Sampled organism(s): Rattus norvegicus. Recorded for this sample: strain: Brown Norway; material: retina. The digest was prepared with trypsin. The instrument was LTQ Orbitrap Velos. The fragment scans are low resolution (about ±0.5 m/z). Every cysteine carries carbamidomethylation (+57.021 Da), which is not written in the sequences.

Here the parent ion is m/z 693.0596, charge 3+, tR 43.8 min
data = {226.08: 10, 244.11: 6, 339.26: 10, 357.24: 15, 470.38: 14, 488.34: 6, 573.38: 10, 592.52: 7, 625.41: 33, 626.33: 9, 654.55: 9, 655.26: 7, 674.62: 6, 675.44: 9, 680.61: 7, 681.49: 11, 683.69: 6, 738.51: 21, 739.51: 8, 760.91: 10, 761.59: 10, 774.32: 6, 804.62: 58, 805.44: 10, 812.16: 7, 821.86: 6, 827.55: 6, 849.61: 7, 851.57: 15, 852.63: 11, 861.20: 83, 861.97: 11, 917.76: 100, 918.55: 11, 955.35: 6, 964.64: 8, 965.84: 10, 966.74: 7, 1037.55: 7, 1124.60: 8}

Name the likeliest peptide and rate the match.
DKLLSAQDEILLLHQAAAK 99%

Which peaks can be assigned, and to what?
y5 (488.34), y6 (625.41), y7 (738.51), y8 (851.57), y9 (964.64), y14^2 (760.91), y15^2 (804.62), y16^2 (861.20), y17^2 (917.76), b2 (244.11), b3 (357.24), b4 (470.38), b15^3 (573.38), b18^2 (965.84), b2-H2O (226.08), b3-H2O (339.26), y6 isotope (626.33)